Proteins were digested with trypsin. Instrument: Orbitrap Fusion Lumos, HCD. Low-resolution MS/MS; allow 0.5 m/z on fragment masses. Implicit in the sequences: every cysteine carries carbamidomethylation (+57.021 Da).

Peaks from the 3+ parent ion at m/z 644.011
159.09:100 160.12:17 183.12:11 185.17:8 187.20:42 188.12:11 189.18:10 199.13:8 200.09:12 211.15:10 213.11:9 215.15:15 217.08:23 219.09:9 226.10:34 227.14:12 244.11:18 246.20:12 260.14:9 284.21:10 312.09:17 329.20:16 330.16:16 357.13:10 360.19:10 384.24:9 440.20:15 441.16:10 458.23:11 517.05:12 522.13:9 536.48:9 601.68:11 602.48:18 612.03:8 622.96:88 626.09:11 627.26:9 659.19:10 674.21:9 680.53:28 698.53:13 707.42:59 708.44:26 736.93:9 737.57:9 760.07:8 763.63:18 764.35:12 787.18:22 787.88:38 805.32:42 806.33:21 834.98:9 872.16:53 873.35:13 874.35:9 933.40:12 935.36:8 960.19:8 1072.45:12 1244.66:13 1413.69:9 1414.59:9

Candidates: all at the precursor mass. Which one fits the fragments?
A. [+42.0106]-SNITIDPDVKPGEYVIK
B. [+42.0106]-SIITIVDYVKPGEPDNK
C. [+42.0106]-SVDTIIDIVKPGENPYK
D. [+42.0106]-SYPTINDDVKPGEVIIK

A, [+42.0106]-SNITIDPDVKPGEYVIK. Matched b and y ions by option: 15 for A, 8 for B, 2 for C and 4 for D.

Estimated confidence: 99%
Ion assignments: [(226.10, "b2-H2O"), (244.11, "b2"), (260.14, "y2"), (312.09, "y8³⁺"), (329.20, "a3"), (357.13, "b3"), (440.20, "b4-H2O"), (458.23, "b4"), (517.05, "y9²⁺"), (522.13, "y4"), (612.03, "b11²⁺"), (622.96, "y11²⁺"), (680.53, "y12²⁺"), (736.93, "y13²⁺"), (787.88, "y14²⁺"), (805.32, "y7"), (806.33, "y7 isotope"), (933.40, "y8"), (1244.66, "y11")]